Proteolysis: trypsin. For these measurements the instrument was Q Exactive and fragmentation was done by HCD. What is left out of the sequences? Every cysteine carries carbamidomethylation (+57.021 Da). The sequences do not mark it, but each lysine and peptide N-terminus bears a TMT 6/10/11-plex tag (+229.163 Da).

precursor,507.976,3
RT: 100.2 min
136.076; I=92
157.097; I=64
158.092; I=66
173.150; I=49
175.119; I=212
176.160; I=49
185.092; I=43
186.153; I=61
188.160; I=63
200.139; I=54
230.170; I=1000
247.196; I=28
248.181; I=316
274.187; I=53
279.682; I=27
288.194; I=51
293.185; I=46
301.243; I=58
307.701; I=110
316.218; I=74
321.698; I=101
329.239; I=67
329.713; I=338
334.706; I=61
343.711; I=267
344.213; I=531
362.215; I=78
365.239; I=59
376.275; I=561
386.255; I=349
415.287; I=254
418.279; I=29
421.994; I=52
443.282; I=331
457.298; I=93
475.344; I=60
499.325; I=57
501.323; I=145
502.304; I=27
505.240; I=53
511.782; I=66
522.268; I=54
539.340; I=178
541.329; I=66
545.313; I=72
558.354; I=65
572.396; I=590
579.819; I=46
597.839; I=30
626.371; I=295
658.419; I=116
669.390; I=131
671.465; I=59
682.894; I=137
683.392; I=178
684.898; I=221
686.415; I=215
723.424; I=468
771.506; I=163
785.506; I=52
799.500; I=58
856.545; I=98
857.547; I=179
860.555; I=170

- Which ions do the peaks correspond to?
  cleaved tag at 230.170; y(1) at 376.275; y(4) at 723.424; y(3) at 626.371; b(4)^2+ at 343.711; b(4) at 686.415; y(2) at 539.340; a(5) at 771.506; b(4)-NH3 at 669.390; a(4) at 658.419; imm Y at 136.076; y(4)^2+ at 362.215; b(3)-NH3 at 541.329; b(3) at 558.354; b(4)-H2O^2+ at 334.706; b(5) at 799.500; b(3)^2+ at 279.682; precursor-NH3^3+ at 502.304

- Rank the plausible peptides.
  RATQIPSYK
Conf.: secure
Alternatives: none close